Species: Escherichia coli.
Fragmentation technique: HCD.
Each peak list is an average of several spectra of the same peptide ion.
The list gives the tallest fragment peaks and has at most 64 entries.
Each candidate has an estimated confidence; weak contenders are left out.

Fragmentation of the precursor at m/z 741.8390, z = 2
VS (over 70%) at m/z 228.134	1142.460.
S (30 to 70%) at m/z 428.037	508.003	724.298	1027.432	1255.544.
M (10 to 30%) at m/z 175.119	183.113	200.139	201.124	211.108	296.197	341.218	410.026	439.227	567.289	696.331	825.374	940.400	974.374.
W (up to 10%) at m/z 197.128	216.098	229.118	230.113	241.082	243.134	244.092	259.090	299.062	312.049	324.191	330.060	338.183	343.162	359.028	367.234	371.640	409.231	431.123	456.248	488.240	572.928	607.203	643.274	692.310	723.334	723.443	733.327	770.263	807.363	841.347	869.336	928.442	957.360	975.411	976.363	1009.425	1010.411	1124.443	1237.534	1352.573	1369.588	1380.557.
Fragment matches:
- 175.12: y1
- 338.18: y2
- 439.23: y3
- 567.29: y4
- 696.33: y5
- 825.37: y6
- 940.40: y7
- 1027.43: y8
- 1142.46: y9
- 1255.54: y10
- 1369.59: y11
- 228.13: b2
- 341.22: b3
- 456.25: b4
- 807.36: y6-H2O
- 1009.43: y8-H2O
- 1010.41: y8-NH3
- 1124.44: y9-H2O
- 1237.53: y10-H2O
- 211.11: b2-NH3
- 324.19: b3-NH3
- 200.14: a2
- 733.33: precursor-NH3^2
- 201.12: internal LD-CO
- 229.12: internal LD
- 230.11: internal QT
- 241.08: internal EE-H2O
- 259.09: internal EE
- 343.16: internal NLD
Candidate peptides:
#1 LNLDSDEEQTYR	confident
Formula: C61H95N17O26 | Calculated mass: 1481.6634 Da | Explained intensity: 66% | Protein: Transcription elongation factor GreA (greA, P0A6W5) | Position in protein: 95-106 | Stretches of unproven order: none